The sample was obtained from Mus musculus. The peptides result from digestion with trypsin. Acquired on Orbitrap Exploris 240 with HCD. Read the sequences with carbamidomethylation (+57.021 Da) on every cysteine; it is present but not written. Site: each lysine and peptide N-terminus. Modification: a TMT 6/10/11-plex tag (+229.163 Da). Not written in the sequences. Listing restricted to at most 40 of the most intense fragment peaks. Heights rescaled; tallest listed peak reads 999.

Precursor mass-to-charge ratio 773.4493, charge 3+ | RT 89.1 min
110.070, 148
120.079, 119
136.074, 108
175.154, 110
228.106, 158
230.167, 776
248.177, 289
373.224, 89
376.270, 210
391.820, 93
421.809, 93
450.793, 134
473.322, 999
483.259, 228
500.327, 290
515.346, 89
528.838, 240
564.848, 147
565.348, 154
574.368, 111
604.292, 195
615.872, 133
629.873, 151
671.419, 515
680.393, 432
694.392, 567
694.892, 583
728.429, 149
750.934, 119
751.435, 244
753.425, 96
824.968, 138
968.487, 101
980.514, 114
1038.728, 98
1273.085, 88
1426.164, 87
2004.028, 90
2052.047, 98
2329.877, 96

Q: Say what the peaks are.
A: y1 +K at 376.270 | y2 +P at 473.322 | y3 +T at 574.368 | y4 +P at 671.419 | b5++ at 500.327 | b6++ +G at 528.838 | b7++ +W[Oxidation] at 629.873 | b8++ +E at 694.392 | b9++ +L at 750.934 | imm(F) at 120.079 | whole tag at 230.167 | b8++ iso1 at 694.892

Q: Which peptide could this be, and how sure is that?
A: IGKLEGW[Oxidation]ELFPTPK
Certainty: probable

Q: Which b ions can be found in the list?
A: b5, b6, b7, b8 and b9.

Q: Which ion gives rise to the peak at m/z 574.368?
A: The peak at m/z 574.368 belongs to y3, i.e. the last 3 residues (TPK), charge 1+.